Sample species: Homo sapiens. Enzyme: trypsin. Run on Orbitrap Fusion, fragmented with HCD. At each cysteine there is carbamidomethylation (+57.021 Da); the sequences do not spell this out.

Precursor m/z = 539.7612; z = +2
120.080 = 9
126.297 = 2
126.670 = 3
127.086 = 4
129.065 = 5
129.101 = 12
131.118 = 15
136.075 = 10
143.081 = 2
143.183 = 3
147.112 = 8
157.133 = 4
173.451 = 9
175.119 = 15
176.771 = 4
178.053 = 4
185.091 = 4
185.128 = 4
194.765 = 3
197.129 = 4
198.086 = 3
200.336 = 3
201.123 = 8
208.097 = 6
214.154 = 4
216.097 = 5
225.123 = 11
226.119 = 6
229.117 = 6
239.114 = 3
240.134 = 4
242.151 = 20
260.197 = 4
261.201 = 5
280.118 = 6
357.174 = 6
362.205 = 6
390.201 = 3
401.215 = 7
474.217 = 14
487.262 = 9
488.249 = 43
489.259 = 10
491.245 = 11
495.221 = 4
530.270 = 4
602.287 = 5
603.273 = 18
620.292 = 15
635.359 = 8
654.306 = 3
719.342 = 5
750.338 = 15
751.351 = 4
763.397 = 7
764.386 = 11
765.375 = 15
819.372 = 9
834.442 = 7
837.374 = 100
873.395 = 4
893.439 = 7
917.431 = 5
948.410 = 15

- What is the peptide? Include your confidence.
  LQSFDSPER
Chance of being right: 0.99

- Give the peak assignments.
  Imm-F at 120.080 | y(1) at 175.119 | SP internal at 185.091 | QS-H2O internal at 198.086 | a(2) at 214.154 | QS internal at 216.097 | b(2)-NH3 at 225.123 | b(2) at 242.151 | y(3) at 401.215 | y(8)-H2O²⁺ at 474.217 | y(4) at 488.249 | y(5) at 603.273 | y(6) at 750.338 | y(7)-H2O at 819.372 | y(7) at 837.374 | y(8)-NH3 at 948.410

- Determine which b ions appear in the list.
  b2.

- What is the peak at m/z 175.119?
  m/z 175.119 is y(1): the last residue (R), charge 1+.

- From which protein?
  RNA-binding protein 6 (RBM6, P78332), residues 1020 to 1028.